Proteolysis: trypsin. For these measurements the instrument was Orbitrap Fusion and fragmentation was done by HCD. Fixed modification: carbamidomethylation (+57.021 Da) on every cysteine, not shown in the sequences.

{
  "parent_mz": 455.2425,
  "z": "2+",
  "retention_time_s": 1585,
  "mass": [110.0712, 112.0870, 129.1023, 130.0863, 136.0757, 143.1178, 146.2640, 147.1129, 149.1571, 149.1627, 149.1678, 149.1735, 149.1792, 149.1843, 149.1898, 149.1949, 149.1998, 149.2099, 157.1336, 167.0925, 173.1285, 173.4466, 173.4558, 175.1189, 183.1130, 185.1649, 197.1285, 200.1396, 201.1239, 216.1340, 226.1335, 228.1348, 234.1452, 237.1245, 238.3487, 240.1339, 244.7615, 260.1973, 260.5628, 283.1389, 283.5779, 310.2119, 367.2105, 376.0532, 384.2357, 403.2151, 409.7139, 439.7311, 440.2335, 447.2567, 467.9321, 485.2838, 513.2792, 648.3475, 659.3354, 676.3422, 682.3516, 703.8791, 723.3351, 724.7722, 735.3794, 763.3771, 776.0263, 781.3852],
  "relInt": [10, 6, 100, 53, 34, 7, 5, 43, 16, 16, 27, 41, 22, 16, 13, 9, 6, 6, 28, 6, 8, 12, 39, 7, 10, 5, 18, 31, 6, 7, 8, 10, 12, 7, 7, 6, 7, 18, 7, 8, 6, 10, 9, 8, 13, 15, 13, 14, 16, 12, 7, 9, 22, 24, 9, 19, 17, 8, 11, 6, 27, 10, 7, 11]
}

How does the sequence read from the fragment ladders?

Taking the precursor at m/z 455.2425 with its charge of 2+, we get a neutral mass of 908.470 Da.

y ladder from the C-terminus, baseline water + proton = 19.018:
y1 147.1129: +128.0951 = K
y2 234.1452: +87.0323 = S
y? 682.3516: +448.2064 = a gap (residues unknown)
End of the y ladder to MH+: 227.13 = a gap that fits A + R, or L/I + N, or Q + V (order open)

b series, reading in from the N-terminus, initial value a proton (1.007):
b2 228.1348: +227.1275 = a gap that fits A + R, or L/I + N, or Q + V (order open)
b3 384.2357: +156.1009 = R
b4 513.2792: +129.0435 = E
b5 676.3422: +163.0630 = Y
b6 763.3771: +87.0349 = S
Interval from the last b ion to the full peptide (MH+ less H2O): 128.09 = K

These singly charged ions give only part of the sequence: <gap 227.1275>REYSK.

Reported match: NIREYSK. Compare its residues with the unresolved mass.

227.1275 Da is NI, whose residues add up to 227.127.
The peptide's calculated mass is 908.472 Da.

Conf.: 98%
Annotation: 112.0870 (imm R-NH3), 129.1023 (y1-H2O), 130.0863 (y1-NH3), 136.0757 (imm Y), 147.1129 (y1), 200.1396 (a2), 216.1340 (y2-H2O), 228.1348 (b2), 234.1452 (y2), 367.2105 (b3-NH3), 384.2357 (b3), 485.2838 (a4), 513.2792 (b4), 648.3475 (a5), 676.3422 (b5), 682.3516 (y5), 735.3794 (a6), 763.3771 (b6)